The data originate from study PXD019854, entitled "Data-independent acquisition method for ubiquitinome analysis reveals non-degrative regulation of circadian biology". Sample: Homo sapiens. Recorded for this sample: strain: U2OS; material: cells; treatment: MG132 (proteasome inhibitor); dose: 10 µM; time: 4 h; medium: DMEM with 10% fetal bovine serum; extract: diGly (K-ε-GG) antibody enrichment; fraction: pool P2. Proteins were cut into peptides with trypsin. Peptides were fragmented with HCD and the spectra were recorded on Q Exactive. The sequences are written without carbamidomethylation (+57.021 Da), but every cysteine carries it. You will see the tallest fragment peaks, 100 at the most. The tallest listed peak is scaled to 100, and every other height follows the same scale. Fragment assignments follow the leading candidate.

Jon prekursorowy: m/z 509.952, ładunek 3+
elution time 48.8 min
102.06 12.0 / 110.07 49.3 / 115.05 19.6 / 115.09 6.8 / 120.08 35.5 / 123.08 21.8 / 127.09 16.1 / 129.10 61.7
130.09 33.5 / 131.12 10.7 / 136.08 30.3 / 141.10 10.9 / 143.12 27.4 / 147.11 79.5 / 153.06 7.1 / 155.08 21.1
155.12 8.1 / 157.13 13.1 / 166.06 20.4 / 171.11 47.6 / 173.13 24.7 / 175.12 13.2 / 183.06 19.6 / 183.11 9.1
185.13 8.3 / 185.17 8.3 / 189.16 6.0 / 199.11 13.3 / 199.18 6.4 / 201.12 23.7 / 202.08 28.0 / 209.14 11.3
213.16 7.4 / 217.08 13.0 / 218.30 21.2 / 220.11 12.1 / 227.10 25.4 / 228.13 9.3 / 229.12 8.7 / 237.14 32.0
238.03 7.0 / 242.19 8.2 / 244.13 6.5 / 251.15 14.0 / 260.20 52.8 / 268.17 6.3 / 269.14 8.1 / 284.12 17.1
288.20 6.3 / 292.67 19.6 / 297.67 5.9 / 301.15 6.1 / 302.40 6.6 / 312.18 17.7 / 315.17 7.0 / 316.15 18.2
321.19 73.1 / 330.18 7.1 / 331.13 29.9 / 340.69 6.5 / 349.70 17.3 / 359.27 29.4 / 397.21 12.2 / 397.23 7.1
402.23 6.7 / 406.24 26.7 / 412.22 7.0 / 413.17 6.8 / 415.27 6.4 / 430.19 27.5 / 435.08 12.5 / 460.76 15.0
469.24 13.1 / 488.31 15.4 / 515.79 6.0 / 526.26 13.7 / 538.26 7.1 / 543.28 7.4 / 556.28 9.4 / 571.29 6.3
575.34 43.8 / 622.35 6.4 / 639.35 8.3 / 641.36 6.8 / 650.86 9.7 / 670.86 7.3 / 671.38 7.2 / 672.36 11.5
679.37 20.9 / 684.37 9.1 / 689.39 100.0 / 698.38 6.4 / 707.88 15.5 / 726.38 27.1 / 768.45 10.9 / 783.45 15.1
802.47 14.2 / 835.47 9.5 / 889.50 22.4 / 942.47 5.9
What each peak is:
147.11 → y1
260.20 → y2
359.27 → y3
488.31 → y4
575.34 → y5
689.39 → y6
802.47 → y7
889.50 → y8
679.37 → y11²⁺
707.88 → y12²⁺
171.11 → b2
268.17 → b3
397.21 → b4
639.35 → b5
726.38 → b6
129.10 → y1-H2O
130.09 → y1-NH3
242.19 → y2-H2O
671.38 → y6-H2O
672.36 → y6-NH3
670.86 → y11-NH3²⁺
143.12 → a2
698.38 → a6
284.12 → int GPE
315.17 → int SIN
316.15 → int SEV
331.13 → int NSE
430.19 → int NSEV
469.24 → int PEK[+114.0429]
526.26 → int GPEK[+114.0429]
556.28 → int PEK[+114.0429]S
102.06 → imm E
Matches:
1. LGPEK[+114.0429]SINSEVLK, confident, 99%
Formula: C66H114N18O23
Calculated monoisotopic mass: 1526.8304 Da
Matched intensity: 46%
Bonds covered: 12 of 12
From protein: Probable helicase senataxin (SETX, Q7Z333)
Organism: Homo sapiens